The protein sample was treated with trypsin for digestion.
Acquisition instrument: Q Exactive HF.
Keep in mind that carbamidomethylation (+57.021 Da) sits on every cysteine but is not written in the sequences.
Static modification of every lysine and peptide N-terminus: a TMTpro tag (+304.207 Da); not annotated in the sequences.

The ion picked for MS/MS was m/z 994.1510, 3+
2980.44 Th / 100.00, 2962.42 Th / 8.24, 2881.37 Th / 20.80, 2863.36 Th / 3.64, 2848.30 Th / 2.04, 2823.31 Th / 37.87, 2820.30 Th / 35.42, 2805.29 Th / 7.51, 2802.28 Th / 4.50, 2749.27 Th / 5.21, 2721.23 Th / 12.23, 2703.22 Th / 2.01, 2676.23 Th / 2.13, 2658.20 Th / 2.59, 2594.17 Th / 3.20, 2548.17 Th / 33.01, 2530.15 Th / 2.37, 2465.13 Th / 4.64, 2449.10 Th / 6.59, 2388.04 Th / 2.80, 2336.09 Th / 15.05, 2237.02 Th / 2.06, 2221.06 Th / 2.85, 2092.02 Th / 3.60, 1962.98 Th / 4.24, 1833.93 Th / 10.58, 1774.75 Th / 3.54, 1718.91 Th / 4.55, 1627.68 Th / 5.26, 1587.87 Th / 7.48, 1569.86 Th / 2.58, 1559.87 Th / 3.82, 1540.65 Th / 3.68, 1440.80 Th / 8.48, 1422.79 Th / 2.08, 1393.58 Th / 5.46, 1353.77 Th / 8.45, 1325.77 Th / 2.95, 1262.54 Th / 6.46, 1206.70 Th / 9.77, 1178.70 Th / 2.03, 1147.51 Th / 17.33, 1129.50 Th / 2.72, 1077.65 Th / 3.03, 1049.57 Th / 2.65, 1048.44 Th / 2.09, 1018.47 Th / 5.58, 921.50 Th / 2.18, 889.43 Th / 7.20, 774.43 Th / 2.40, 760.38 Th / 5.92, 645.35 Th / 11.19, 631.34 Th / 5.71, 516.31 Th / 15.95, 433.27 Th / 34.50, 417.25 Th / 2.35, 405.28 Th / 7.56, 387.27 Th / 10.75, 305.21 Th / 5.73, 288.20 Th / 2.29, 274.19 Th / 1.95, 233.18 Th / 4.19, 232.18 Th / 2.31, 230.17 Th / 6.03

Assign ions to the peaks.
y2 +RV: 274.19
y3 +I: 387.27
y4 +E: 516.31
y5 +D: 631.34
y6 +E: 760.38
y7 +E: 889.43
y8 +E: 1018.47
y9 +E: 1147.51
y10 +D: 1262.54
y11 +M: 1393.58
y12 +F: 1540.65
y13 +S: 1627.68
y14 +F: 1774.75
y16 +KE: 2336.09
y18 +PD: 2548.17
b1 +Q: 433.27
b3 +PD: 645.35
b4 +K: 1077.65
b5 +E: 1206.70
b6 +F: 1353.77
b7 +S: 1440.80
b8 +F: 1587.87
b9 +M: 1718.91
b10 +D: 1833.93
b11 +E: 1962.98
b12 +E: 2092.02
b13 +E: 2221.06
b15 +ED: 2465.13
b16 +E: 2594.17
b18 +IR: 2863.36
y9-H2O: 1129.50
y18-H2O: 2530.15
b7-H2O: 1422.79
b8-H2O: 1569.86
a1: 405.28
a5: 1178.70
a6: 1325.77
a8: 1559.87
p: 2980.44
PDKE internal: 774.43
PDKEF internal: 921.50
intact tag: 305.21

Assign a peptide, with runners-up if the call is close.
QPDKEFSFMDEEEEDEIRV, very high, 99%